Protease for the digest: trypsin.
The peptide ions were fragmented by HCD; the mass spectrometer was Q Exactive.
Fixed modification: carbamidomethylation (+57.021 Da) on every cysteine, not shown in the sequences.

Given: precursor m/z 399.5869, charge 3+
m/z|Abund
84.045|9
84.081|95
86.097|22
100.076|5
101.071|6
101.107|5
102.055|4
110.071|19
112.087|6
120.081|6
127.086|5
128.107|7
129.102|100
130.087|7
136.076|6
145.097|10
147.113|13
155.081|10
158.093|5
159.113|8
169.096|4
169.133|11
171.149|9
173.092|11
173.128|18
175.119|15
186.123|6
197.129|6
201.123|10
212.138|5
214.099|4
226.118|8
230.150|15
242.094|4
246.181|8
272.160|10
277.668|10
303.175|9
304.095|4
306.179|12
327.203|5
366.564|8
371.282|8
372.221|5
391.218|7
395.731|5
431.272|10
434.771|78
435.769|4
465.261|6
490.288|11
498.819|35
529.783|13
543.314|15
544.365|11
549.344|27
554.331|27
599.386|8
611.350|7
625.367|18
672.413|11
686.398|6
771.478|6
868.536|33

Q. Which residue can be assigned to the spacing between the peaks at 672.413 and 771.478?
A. Gap: 99.065 | Match: valine (V) | Residue mass: 99.068

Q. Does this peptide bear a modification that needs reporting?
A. No modifications to list.

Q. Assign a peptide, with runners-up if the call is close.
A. VTKPVQIQKR
Estimated probability: 0.99

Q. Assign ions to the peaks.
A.
84.045: Imm-Q-NH3
84.081: Imm-K-NH3
86.097: Imm-L/I
101.071: Imm-Q
101.107: Imm-K
112.087: Imm-R-NH3
158.093: y1-NH3
173.128: a2
175.119: y1
201.123: b2
327.203: b6++
366.564: y9+++
431.272: y3
434.771: y7++
498.819: y8++
549.344: y9++
672.413: y5
771.478: y6
868.536: y7